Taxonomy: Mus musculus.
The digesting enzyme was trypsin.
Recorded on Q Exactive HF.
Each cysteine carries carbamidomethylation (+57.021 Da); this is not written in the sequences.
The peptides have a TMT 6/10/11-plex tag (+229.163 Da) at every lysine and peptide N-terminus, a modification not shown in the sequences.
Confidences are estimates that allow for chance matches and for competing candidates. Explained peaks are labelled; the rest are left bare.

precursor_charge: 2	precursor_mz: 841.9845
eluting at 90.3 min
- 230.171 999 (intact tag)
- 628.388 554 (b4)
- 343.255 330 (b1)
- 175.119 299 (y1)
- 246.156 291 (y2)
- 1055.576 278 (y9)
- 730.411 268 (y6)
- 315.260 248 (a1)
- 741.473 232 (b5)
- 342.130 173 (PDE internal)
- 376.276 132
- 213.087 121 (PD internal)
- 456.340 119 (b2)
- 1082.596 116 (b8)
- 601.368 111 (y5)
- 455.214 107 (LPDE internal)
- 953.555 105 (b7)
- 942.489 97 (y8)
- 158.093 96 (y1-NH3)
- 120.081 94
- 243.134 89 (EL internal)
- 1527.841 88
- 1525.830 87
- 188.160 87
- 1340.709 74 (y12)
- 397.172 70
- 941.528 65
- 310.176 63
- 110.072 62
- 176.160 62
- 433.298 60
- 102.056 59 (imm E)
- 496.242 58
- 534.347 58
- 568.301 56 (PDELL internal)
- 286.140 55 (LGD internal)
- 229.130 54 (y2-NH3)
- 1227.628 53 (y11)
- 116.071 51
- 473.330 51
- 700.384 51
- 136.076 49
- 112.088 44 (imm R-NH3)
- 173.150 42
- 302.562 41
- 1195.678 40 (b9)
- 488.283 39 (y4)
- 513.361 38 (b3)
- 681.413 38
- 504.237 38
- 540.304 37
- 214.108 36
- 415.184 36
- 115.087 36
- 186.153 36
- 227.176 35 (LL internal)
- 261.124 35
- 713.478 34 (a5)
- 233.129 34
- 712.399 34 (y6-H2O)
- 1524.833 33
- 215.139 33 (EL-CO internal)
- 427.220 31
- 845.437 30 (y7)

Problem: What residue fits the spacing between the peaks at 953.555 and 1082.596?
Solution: Gap 129.041: glutamate (E), residue mass 129.043.

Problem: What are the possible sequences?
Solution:
1. LLGDLPDELLEAR - 99%

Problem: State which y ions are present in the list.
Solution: y1, y2, y4, y5, y6, y7, y8, y9, y11 and y12.